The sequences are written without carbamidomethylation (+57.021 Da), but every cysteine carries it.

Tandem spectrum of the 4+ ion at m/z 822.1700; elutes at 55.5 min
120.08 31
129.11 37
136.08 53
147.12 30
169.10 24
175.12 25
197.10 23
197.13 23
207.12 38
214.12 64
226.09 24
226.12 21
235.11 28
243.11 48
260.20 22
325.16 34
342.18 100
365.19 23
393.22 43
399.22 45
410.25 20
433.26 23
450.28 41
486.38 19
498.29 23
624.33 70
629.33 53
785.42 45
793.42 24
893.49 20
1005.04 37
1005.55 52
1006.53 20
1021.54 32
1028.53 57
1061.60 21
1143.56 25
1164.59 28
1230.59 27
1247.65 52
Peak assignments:
b19++: 1028.53
y22++: 1230.59
Match: KVNQIGSVTESIQACKLAQSN[+0.9840]GWGVMVSHR
Estimated confidence: 40%
Not ruled out: KVNQIGSVTESIQACKLAQSNGWGVMVSHR isolated at M+1 - 5%; something unlisted - 55%

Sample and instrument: The sample comes from Homo sapiens. The technique used to fragment the peptides was HCD.